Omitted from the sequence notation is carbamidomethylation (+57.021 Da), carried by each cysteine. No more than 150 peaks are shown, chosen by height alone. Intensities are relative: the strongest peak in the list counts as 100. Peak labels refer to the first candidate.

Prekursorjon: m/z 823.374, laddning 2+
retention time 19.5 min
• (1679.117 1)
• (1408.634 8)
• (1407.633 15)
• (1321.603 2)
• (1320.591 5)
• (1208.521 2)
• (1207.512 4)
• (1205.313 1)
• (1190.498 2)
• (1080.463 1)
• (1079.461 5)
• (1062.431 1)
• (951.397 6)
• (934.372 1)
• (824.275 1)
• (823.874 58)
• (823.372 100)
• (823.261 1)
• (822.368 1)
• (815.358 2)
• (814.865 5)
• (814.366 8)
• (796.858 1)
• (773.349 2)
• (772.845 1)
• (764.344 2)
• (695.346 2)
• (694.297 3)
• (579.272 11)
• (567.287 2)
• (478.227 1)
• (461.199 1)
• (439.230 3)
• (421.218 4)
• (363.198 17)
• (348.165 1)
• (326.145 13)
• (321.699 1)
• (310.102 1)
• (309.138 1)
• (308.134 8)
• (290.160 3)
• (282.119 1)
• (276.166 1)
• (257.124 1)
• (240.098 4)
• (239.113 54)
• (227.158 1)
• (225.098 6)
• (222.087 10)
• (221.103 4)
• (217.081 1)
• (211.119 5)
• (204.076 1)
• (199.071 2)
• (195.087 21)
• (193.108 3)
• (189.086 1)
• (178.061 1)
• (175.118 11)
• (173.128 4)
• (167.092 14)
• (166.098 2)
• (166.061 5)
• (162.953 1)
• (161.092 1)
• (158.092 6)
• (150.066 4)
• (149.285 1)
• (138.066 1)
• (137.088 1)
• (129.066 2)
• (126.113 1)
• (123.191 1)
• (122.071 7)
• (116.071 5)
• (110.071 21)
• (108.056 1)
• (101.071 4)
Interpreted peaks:
- 175.118: y1 +R
- 276.166: y2 +T
- 363.198: y3 +S
- 478.227: y4 +D
- 579.272: y5 +T
- 694.297: y6 +D
- 951.397: y8 +QE
- 1079.461: y9 +Q
- 1207.512: y10 +Q
- 1320.591: y11 +L
- 1407.633: y12 +S
- 772.845: y13(2+) +H
- 239.113: b2 +TH
- 326.145: b3 +S
- 439.230: b4 +L
- 567.287: b5 +Q
- 695.346: b6 +Q
- 158.092: y1-17
- 461.199: y4-17
- 934.372: y8-17
- 1062.431: y9-17
- 1190.498: y10-17
- 764.344: y13-17(2+)
- 221.103: b2-18
- 308.134: b3-18
- 421.218: b4-18
- 211.119: a2
- 814.366: precursor-18(2+)
- 823.372: precursor(2+)
- 161.092: internal-ST-28
- 189.086: internal-ST
- 199.071: internal-DT-18
- 217.081: internal-DT
- 225.098: internal-HS
- 257.124: internal-QQ
- 101.071: imm(Q)
- 110.071: imm(H)
- 309.138: b3-18 iso1
- 773.349: y13(2+) iso1
- 814.865: precursor-18(2+) iso1
- 823.874: precursor(2+) iso1
- 1080.463: y9 iso1
- 1208.521: y10 iso1
- 1321.603: y11 iso1
- 1408.634: y12 iso1
Call: THSLQQQEDTDSTR (prob. 99%)
Cleavages seen: 12 of 13 | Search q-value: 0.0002 | Protein's organism: Brugia malayi | Measured neutral mass: 1644.733 Da | Order not fixed by the main ion series: Q7-E8

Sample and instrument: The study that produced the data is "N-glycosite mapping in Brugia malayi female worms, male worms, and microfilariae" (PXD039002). Species: Brugia malayi. Worm lysis in SDS/DTT, FASP trypsin digestion, optional Fbs1-GYR N-glycopeptide enrichment, PNGase F deglycosylation in 18O water; nanoLC C18 (Aurora 25 cm) 180 min gradient, Q Exactive, top-10 stepped-energy HCD, technical triplicates. Conditions of this sample: material: whole worms; time: adult female; treatment: PNGase F deglycosylation in 18O water; extract: total tryptic peptides (no enrichment). The enzyme used for digestion was trypsin. Fragmentation was carried out by HCD, with Q Exactive as the instrument.